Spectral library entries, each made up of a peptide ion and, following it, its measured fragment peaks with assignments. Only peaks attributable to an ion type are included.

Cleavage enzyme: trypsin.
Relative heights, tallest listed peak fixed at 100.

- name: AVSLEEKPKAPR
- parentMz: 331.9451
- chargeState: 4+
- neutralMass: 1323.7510
- 568.356,84 <y5>
- 534.312,9 <y9++>
- 477.771,12 <y8++>
- 468.766,32 <y8-H2O++>
- 326.178,11 <y3-NH3>
- 325.198,9 <y3-H2O>
- 272.171,30 <y2>
- 240.134,14 <b3-H2O>
- 175.119,100 <y1>
- 171.112,15 <b2>
- 158.092,20 <y1-NH3>
- 143.118,67 <a2>
- 112.087,18 <imm R-NH3>
- 102.055,8 <imm E>
//
Match confidence: almost certain, 99%

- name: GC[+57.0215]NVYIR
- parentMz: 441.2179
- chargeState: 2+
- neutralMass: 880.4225
- 664.377,100 <y5>
- 647.351,19 <y5-NH3>
- 550.334,27 <y4>
- 451.266,44 <y3>
- 434.239,7 <y3-NH3>
- 431.170,3 <b4>
- 377.181,7 <int(NVY)>
- 332.102,4 <b3>
- 288.202,21 <y2>
- 271.176,9 <y2-NH3>
- 218.059,29 <b2>
- 190.064,10 <a2>
- 175.119,55 <y1>
- 158.092,5 <y1-NH3>
- 136.076,28 <imm Y>
- 133.043,8 <imm C(cam)>
- 112.087,4 <imm R-NH3>
//
Match confidence: almost certain, 98%

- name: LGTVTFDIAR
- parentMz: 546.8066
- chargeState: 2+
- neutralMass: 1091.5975
- 979.516,33 <y9>
- 922.494,11 <y8>
- 821.451,24 <y7>
- 722.381,100 <y6>
- 621.332,32 <y5>
- 474.266,12 <y4>
- 452.747,9 <y8-H2O++>
- 364.148,7 <int(TFD)>
- 359.238,24 <y3>
- 353.217,6 <b4-H2O>
- 272.159,14 <b3>
- 254.149,23 <b3-H2O>
- 246.155,7 <y2>
- 244.165,45 <a3>
- 175.118,51 <y1>
- 171.112,20 <b2>
- 158.092,7 <y1-NH3>
- 143.118,15 <a2>
- 120.081,58 <imm F>
//
Match confidence: almost certain, 99%

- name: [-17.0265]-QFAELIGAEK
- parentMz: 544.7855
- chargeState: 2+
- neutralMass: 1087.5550
- 830.462,7 <y8>
- 812.454,6 <y8-H2O>
- 759.423,22 <y7>
- 741.412,9 <y7-H2O>
- 630.379,53 <y6>
- 517.297,56 <y5>
- 459.185,30 <b4>
- 431.191,9 <a4>
- 404.212,100 <y4>
- 371.191,14 <int(IGAE)>
- 347.191,13 <y3>
- 330.144,29 <b3>
- 314.170,11 <int(AEL)>
- 302.149,9 <a3>
- 284.196,6 <int(LIG)>
- 276.154,18 <y2>
- 258.144,18 <y2-H2O>
- 231.112,23 <a2>
- 201.086,63 <int(AE)>
- 173.091,8 <int(AE-CO)>
- 147.112,19 <y1>
- 129.102,11 <y1-H2O>
- 120.081,27 <imm F>
- 102.055,19 <imm E>
//
Match confidence: almost certain, 99%